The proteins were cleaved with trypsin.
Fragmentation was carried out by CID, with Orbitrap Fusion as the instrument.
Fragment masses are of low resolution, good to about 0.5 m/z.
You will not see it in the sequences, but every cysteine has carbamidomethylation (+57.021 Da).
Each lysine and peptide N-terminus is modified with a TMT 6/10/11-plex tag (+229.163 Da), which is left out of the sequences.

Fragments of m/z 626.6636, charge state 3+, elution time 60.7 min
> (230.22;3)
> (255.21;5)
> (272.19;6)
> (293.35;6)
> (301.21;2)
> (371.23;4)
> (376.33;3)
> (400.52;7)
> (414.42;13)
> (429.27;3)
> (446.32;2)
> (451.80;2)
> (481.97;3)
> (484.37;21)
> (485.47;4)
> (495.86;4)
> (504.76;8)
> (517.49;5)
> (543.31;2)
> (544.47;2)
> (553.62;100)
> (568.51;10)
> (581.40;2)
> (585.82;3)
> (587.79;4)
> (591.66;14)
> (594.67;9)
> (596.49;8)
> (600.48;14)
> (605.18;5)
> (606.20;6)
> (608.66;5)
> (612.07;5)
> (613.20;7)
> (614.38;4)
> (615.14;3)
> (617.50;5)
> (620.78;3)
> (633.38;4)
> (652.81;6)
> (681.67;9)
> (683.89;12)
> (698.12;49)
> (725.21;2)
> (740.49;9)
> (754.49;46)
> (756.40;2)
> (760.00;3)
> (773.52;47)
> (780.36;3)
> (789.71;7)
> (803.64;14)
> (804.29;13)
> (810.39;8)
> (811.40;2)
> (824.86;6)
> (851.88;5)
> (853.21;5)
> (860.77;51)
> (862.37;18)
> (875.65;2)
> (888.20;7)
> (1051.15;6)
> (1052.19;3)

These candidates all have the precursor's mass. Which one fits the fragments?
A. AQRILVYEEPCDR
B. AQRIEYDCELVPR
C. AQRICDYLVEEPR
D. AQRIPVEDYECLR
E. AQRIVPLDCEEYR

Selected: B, AQRIEYDCELVPR. Number of matched b and y ions: 9 for A, 20 for B, 11 for C, 8 for D and 10 for E.

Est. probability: 99%
Marked peaks: 272.19 is y2, 301.21 is b1, 371.23 is y3, 414.42 is b5²⁺, 429.27 is b2, 484.37 is y4, 485.47 is y4 iso1, 495.86 is b6²⁺, 553.62 is b7²⁺, 613.20 is y5, 633.38 is b8²⁺, 698.12 is b9²⁺, 754.49 is b10²⁺, 773.52 is y6, 803.64 is b11²⁺, 810.39 is b5-NH3, 811.40 is b5-NH3 iso1